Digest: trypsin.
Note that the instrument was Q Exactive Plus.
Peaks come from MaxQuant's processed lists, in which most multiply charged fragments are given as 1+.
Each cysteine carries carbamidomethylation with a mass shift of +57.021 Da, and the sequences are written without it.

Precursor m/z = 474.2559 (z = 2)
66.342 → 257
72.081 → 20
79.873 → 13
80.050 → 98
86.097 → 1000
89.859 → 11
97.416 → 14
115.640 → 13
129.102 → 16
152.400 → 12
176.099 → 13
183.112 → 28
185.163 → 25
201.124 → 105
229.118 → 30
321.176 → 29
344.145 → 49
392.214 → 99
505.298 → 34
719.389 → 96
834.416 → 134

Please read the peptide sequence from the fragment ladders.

In neutral form, the 2+ precursor at m/z 474.2559 has a mass of 946.497 Da.

Take water plus a proton (19.018) as the start and read the y series from the C-terminus:
y 321.176: +302.158 = a gap, left open
y 392.214: +71.038 = A
y 505.298: +113.084 = L/I
y 719.389: +214.091 = a mass that would fit D + V
y 834.416: +115.027 = D
Last y ion to whole peptide (MH+): 113.09 = L/I

b series, N-terminal end first, starting from the mass of a proton (1.007):
b2 229.118: +228.111 = a mass that would fit D + L/I, or E + V, or M + P
b3 344.145: +115.027 = D

Joining the ladders at b 344.145 and y 505.298: 99.07 = V

The steps fix LDDVLA[302.158], where a mass stands for residues that they leave open. L stands for leucine or isoleucine, which have the same mass.

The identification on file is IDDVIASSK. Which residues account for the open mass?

SSK weighs 302.159, for the gap of 302.158.
Whole peptide: calculated 946.497 Da, measured 946.497.

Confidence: high, 99%
Peak labels:
86.097	immonium L/I
834.416	y8
201.124	a2
392.214	y4
719.389	y7
344.145	b3
505.298	y5
229.118	b2
321.176	y3
72.081	immonium V
129.102	y1-H2O